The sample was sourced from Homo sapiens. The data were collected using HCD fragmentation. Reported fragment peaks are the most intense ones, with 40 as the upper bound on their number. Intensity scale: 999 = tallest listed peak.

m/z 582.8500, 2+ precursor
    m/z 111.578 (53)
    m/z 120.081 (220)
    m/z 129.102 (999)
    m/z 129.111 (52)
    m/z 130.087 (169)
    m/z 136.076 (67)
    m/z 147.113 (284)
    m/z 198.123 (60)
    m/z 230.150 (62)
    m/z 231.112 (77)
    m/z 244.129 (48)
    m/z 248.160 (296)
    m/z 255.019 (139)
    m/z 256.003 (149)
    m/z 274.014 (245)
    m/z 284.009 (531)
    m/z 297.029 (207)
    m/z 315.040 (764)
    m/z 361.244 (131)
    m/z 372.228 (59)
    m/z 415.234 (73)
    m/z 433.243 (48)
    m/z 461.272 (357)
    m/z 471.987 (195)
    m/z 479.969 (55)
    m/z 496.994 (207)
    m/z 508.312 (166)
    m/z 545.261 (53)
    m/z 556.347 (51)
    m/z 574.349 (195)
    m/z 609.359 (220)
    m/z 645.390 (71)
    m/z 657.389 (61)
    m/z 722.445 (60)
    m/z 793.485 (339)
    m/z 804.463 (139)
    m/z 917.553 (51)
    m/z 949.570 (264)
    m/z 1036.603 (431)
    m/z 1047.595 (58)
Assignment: KSGVAITFLTK
Conf.: high
Calculated mass: 1163.6914 Da
Precursor error: -5.1 ppm
Matched intensity: 54%
Source protein: Probable ATP-dependent RNA helicase DDX23 (DDX23, Q9BUQ8)
Protein's organism: Homo sapiens
Observed mass: 1163.685 Da
Fragment annotation:
- F immonium, 120.081
- y1-H2O, 129.102
- y1-NH3, 130.087
- y1, 147.113
- b2-H2O, 198.123
- y2-H2O, 230.150
- internal SGV, 244.129
- y2, 248.160
- y3, 361.244
- b4, 372.228
- internal AITF, 433.243
- y4, 508.312
- b6, 556.347
- y5, 609.359
- b7, 657.389
- y6, 722.445
- y7, 793.485
- b8, 804.463
- b9, 917.553
- y9, 949.570
- y10, 1036.603